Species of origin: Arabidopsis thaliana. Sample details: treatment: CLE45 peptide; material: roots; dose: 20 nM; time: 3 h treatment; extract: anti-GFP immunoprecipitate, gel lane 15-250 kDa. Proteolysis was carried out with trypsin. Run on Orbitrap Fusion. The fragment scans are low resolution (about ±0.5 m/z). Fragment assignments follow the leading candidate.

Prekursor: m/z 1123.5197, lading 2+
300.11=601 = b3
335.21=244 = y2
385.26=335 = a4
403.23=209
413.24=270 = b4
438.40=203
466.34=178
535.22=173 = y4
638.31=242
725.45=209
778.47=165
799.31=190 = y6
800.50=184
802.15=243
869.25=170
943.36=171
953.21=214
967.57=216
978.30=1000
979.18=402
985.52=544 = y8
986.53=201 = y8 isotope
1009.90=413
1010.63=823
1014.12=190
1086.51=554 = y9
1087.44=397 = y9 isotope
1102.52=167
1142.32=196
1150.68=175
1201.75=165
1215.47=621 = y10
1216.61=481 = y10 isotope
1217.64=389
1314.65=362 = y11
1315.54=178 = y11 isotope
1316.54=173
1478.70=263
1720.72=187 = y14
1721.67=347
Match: IADILNEYVETGETYEAC[Carbamidomethyl]R (confident)
PTMs: carbamidomethylation on C18 | Chemical formula: C96H148N24O36S | Monoisotopic mass: 2245.0209 Da | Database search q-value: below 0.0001 | Observed mass: 2245.025 Da | Residues the ladder does not order: I1-D3, N6-Y8, G12-E13, T14-Y15, E16-A17, C18-R19